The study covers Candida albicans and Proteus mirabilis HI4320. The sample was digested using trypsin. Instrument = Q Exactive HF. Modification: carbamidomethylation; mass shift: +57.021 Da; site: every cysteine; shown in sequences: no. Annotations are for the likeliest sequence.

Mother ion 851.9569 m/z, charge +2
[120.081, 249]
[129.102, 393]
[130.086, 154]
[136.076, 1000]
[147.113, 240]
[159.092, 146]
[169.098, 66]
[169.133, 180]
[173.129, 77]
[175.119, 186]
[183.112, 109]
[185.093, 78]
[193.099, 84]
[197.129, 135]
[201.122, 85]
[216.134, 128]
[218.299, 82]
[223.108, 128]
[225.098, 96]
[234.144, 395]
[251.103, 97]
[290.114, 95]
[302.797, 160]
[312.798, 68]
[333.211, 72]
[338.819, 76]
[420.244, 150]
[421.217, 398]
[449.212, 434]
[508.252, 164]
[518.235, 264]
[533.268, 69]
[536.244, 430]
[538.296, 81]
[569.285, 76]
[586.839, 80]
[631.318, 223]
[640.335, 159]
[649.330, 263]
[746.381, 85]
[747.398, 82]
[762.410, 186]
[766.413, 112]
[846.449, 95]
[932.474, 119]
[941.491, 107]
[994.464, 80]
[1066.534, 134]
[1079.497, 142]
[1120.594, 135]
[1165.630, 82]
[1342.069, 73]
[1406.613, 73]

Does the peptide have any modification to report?
Yes, it bears cyclisation to pyroglutamate on the N-terminus.

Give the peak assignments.
m/z 147.113: y1
m/z 234.144: y2
m/z 333.211: y3
m/z 420.244: y4
m/z 640.335: y6
m/z 941.491: y9
m/z 449.212: b4
m/z 536.244: b5
m/z 649.330: b6
m/z 762.410: b7
m/z 1120.594: b11
m/z 129.102: y1-18
m/z 130.086: y1-17
m/z 216.134: y2-18
m/z 518.235: b5-18
m/z 631.318: b6-18
m/z 932.474: b9-18
m/z 185.093: a2
m/z 421.217: a4
m/z 508.252: a5
m/z 173.129: int. TV-28
m/z 183.112: int. TV-18
m/z 201.122: int. TV
m/z 223.108: int. YS-28
m/z 225.098: int. HS
m/z 251.103: int. YS
m/z 136.076: imm Y

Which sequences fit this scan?
[Gln->pyro-Glu]-QTVHSLITSLGYSVSK
Confidence: 0.99